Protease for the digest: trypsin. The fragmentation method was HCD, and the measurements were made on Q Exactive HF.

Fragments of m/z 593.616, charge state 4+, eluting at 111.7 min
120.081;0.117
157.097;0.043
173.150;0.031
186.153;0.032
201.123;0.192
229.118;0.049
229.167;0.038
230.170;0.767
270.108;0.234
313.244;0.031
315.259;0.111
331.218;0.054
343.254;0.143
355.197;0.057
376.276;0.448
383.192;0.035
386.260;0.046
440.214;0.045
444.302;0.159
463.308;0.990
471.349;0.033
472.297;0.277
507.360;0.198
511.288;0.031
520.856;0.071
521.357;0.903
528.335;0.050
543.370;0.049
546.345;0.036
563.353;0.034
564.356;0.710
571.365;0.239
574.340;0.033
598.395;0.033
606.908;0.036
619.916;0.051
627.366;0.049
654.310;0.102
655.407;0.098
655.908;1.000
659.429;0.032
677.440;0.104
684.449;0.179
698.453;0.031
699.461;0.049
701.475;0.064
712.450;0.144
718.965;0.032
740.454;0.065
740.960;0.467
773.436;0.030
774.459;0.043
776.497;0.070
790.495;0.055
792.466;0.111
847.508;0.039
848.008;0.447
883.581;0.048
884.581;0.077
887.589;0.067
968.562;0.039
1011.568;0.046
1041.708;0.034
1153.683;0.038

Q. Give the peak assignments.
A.
y1: 376.276
y2: 463.308
y3: 564.356
y4: 677.440
y5: 792.466
b1: 343.254
b2: 472.297
b3: 571.365
b4: 684.449
b5: 1041.708
b5²⁺: 521.357
b7²⁺: 598.395
b8²⁺: 655.908
b9²⁺: 712.450
b10²⁺: 740.960
b11²⁺: 790.495
b12²⁺: 848.008
y3-H2O: 546.345
y4-H2O: 659.429
y5-H2O: 774.459
a1: 315.259
a2: 444.302
a3: 543.370
GV internal: 157.097
EV-CO internal: 201.123
EV internal: 229.118
PGD internal: 270.108
PGDL internal: 383.192
PGDLG internal: 440.214
IK[TMT6plex] internal: 471.349
K[TMT6plex]PGD internal: 627.366
EVIK[TMT6plex] internal: 699.461
intact tag: 230.170

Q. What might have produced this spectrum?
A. [TMT6plex]-IEVIK[TMT6plex]PGDLGVDLTSK[TMT6plex]
Match confidence: high, 99%

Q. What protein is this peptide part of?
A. Electron transfer flavoprotein subunit beta (ETFB, P38117), residues 206 to 221.

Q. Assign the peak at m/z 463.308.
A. m/z 463.308: y2, the last 2 residues (SK), charge 1+.